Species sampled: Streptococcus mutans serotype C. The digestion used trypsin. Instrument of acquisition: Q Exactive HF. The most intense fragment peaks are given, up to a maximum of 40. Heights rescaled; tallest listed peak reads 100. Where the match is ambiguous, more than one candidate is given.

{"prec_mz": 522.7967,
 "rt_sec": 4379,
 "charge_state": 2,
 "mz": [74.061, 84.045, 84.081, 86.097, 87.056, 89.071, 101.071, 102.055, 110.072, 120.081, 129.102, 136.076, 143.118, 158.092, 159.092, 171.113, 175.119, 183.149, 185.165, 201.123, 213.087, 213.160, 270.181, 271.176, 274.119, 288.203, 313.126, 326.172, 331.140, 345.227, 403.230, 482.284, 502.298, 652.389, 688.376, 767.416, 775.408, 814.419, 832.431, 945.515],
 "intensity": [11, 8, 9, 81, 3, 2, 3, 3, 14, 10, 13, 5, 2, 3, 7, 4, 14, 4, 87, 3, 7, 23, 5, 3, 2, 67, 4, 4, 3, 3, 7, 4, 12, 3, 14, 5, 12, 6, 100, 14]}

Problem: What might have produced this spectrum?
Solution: VLGSWVDLR, 99%

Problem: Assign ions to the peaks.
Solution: 175.12: y1, 288.20: y2, 403.23: y3, 502.30: y4, 688.38: y5, 775.41: y6, 832.43: y7, 945.52: y8, 213.16: b2, 270.18: b3, 158.09: y1-NH3, 271.18: y2-NH3, 814.42: y7-H2O, 185.17: a2, 143.12: int LG-CO, 171.11: int LG, 274.12: int SW, 331.14: int GSW, 86.10: immonium L/I, 159.09: immonium W

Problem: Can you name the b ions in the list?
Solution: b2 and b3.

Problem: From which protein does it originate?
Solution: dTDP-4-keto-L-rhamnose reductase (rmlC, P95779), residues 93 to 101; number of other genes with the same peptide: 1.